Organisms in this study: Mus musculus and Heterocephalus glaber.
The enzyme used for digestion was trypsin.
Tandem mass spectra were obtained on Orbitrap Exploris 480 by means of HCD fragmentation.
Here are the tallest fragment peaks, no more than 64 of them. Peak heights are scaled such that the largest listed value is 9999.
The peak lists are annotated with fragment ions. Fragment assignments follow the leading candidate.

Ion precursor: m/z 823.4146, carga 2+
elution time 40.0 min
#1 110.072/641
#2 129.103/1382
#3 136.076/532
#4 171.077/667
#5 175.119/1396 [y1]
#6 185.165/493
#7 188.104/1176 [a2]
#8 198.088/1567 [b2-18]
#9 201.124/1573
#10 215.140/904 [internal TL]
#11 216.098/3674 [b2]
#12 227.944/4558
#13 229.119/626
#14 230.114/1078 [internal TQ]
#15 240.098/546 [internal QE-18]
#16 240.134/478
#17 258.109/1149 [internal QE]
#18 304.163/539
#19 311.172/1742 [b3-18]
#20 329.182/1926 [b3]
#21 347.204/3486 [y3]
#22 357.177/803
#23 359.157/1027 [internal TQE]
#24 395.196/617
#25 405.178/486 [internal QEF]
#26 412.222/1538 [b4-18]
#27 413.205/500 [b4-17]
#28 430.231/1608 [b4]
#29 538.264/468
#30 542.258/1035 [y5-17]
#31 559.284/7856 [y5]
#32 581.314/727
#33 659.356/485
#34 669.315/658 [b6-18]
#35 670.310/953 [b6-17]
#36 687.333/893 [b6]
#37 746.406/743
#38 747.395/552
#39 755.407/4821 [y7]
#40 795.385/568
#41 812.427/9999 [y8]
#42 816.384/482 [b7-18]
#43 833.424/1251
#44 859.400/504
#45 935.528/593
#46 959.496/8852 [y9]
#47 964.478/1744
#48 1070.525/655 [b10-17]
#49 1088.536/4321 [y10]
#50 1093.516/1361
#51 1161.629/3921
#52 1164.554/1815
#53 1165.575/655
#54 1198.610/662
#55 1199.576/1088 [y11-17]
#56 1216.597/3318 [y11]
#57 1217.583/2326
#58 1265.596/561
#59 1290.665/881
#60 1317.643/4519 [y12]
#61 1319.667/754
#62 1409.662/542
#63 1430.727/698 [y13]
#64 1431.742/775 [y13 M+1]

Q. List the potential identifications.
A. NTLTQEFGPVPDTAR (prob. 0.99)

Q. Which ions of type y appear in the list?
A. y1, y3, y5, y7, y8, y9, y10, y11, y12 and y13.